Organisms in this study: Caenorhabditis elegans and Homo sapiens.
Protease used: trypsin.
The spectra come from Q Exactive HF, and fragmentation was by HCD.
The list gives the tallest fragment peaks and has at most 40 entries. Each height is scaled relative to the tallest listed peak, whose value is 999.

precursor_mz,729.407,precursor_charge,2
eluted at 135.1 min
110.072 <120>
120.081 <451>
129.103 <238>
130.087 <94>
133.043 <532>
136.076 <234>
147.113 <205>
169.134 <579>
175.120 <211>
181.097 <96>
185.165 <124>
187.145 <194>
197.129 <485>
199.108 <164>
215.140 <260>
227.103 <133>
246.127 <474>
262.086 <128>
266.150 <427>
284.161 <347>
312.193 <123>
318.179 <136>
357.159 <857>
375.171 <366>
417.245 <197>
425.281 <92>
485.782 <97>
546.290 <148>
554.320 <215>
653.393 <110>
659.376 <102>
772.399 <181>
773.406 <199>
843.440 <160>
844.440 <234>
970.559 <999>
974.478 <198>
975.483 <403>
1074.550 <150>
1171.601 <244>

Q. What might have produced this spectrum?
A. LTC[Carbamidomethyl]IPTLLEVGNK
Chance of being right: 0.99

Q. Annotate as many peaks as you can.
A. y1 at 147.113, y3 at 318.179, y4 at 417.245, y5 at 546.290, y6 at 659.376, y9 at 970.559, y9(2+) at 485.782, b2 at 215.140, b3 at 375.171, y1-18 at 129.103, y1-17 at 130.087, b2-18 at 197.129, b3-18 at 357.159, a2 at 187.145, int(IPT) at 312.193, int(PTLLE) at 554.320, int(PTLLEV) at 653.393, imm C(cam) at 133.043

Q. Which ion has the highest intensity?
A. The peak at m/z 970.559 belongs to y9, i.e. the last 9 residues (PTLLEVGNK), charge 1+.

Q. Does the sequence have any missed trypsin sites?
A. None present.

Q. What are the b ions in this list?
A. b2 and b3.